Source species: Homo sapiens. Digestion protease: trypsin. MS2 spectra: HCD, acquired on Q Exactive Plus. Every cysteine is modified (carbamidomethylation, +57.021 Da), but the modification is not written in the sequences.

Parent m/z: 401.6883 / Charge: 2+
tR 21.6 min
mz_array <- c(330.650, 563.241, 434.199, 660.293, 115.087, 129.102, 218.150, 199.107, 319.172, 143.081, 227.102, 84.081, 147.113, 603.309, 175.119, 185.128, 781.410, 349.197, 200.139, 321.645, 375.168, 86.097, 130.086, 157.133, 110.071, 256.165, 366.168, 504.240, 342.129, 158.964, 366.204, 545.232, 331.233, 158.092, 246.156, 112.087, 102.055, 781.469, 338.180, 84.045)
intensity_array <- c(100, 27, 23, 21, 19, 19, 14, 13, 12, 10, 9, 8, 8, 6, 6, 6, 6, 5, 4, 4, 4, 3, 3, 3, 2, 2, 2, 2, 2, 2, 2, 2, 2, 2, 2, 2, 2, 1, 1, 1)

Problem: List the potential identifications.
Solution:
1) AAPEDSGR 99%

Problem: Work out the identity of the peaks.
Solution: 330.650 y6++, 563.241 y5+, 434.199 y4+, 660.293 y6+, 115.087 a2+, 199.107 PE-CO internal, 319.172 y3+, 143.081 b2+, 227.102 PE internal, 175.119 y1+, 321.645 y6-H2O++, 366.168 y7++, 342.129 PED internal, 545.232 y5-H2O+, 158.092 y1-NH3+, 112.087 R-NH3 immonium, 102.055 E immonium, 84.045 E-H2O immonium

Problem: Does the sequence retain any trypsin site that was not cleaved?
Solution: No missed cleavages.

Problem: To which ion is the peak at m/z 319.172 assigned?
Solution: It is y3+ at m/z 319.172: the last 3 residues (SGR), charge 1+.

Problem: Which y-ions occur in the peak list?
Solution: y1, y3, y4, y5, y6 and y7.